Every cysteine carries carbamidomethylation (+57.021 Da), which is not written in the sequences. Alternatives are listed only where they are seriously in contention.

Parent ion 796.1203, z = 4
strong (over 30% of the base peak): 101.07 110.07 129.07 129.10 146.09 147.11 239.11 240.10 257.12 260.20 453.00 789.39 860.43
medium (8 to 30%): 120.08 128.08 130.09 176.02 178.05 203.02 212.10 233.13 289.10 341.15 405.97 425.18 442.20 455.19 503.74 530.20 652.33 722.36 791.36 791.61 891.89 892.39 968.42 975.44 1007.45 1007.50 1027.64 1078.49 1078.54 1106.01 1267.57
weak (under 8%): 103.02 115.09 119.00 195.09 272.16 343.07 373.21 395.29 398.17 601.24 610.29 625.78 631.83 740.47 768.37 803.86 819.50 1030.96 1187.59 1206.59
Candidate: (ac)-M(ox)RKHTGEKPYLCQQCGAAFAHNYDLK
Conf.: strong, 90%
Other possibilities: -
Theoretical neutral mass: 3180.4692 Da; Error: -5.4 ppm; Protein match: Zinc finger and BTB domain-containing protein 7A (ZBTB7A, O95365); Location: 429-454; Protein's organism: Homo sapiens; Measured neutral mass: 3180.452 Da
Peak labels: 147.11 -> y_1, 260.20 -> y_2, 652.33 -> y_5, 789.39 -> y_6, 860.43 -> y_7, 1007.50 -> y_8, 1078.54 -> y_9, 1206.59 -> y_11, 891.89 -> y_15^2, 1078.49 -> y_18^2, 129.10 -> y_1-H2O, 130.09 -> y_1-NH3, 289.10 -> int(CGA), 425.18 -> int(HTGE), 530.20 -> int(HNYD), 101.07 -> imm(Q), 110.07 -> imm(H), 120.08 -> imm(F), 892.39 -> y_15^2 13C

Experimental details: The specimen is from Homo sapiens. Sample details: strain: U2OS; material: cells; method: Q Exactive HF. Fragmentation was carried out by HCD.